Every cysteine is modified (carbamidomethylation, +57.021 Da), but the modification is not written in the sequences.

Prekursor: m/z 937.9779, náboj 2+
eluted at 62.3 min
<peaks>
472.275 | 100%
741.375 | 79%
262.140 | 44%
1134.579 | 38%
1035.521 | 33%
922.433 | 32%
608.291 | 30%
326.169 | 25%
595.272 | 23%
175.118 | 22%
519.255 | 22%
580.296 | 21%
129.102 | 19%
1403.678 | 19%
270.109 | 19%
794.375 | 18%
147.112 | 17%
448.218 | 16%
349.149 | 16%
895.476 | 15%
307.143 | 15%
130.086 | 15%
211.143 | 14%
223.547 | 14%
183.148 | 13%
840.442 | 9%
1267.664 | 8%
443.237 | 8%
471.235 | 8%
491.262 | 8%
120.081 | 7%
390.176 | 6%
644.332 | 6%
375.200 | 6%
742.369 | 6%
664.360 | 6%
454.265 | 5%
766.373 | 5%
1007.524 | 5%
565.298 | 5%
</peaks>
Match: SVFHHWQIVPGDPLDK, 99%
Chemical formula: C88H127N23O23; Theoretical neutral mass: 1873.9475 Da; Precursor error: -3.3 ppm; Neutral mass: 1873.941 Da; Order not fixed by the main ion series: S1-H4, P10-D12, P13-L14
Fragment ions: 120.081 immonium F | 129.102 y1-H2O | 130.086 y1-NH3 | 147.112 y1 | 183.148 int. PL-CO | 211.143 int. PL | 262.140 y2 | 270.109 int. PGD | 326.169 int. DPL | 443.237 a4 | 454.265 y4-H2O | 471.235 b4 | 472.275 y4 | 580.296 a5 | 595.272 int. PGDPLD | 608.291 b5 | 741.375 y7 | 766.373 a6 | 794.375 b6 | 840.442 y8 | 922.433 b7 | 1007.524 a8 | 1035.521 b8 | 1134.579 b9 | 1267.664 y11 | 1403.678 b12

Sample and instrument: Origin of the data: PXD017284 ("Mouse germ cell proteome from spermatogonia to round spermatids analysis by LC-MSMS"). The sample was taken from Mus musculus. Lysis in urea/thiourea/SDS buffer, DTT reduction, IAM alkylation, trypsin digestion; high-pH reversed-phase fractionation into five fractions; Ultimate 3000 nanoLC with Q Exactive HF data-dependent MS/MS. Sample details: material: male germ cells; fraction: fraction 5. Peptides were produced with trypsin as the protease. The instrument was Q Exactive HF, and the fragmentation method was HCD.